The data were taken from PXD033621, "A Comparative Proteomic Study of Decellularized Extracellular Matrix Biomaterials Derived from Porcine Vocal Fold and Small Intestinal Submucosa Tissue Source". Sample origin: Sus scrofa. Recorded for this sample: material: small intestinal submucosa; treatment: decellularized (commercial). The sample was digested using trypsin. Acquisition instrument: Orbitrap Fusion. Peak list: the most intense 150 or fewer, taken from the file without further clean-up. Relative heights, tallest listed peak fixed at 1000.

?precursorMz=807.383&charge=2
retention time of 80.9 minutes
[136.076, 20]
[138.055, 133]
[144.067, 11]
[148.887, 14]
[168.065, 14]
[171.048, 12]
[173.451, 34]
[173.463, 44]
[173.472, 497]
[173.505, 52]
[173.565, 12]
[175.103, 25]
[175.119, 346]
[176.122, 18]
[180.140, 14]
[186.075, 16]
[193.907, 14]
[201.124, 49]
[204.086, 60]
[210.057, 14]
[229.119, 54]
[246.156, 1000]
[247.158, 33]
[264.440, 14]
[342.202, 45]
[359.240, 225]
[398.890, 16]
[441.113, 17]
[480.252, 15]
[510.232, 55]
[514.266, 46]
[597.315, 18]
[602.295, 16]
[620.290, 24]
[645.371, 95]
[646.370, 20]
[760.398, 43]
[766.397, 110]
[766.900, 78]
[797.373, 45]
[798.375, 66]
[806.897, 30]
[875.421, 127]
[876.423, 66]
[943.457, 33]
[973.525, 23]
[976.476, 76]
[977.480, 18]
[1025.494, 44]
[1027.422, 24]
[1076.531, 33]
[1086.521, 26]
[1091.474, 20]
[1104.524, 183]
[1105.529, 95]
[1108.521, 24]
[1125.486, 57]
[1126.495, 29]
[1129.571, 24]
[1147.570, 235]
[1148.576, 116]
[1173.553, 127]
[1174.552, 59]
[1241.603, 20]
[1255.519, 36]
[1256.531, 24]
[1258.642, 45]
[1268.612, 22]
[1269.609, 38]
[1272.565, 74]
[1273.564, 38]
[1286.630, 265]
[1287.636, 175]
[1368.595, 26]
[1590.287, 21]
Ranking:
#1 DLLFRDDTQC(triox)LAR 90%
Elemental formula: C66H108N20O25S; Monoisotopic mass: 1612.7515 Da; Cleavages seen: 11 of 12; Observed mass: 1612.751 Da; Residues whose order the peaks leave open: D1-L2
Assigned peaks: 175.119 -> y1, 246.156 -> y2, 359.240 -> y3, 510.232 -> y4, 1125.486 -> y9, 1272.565 -> y10, 229.119 -> b2, 342.202 -> b3, 645.371 -> b5, 760.398 -> b6, 875.421 -> b7, 976.476 -> b8, 1104.524 -> b9, 1255.519 -> b10, 1368.595 -> b11, 1086.521 -> b9-H2O, 201.124 -> a2, 1076.531 -> a9, 798.375 -> parent-H2O^2, 176.122 -> y1+i, 247.158 -> y2+i, 646.370 -> b5+i, 876.423 -> b7+i, 977.480 -> b8+i, 1105.529 -> b9+i, 1126.495 -> y9+i, 1256.531 -> b10+i, 1273.564 -> y10+i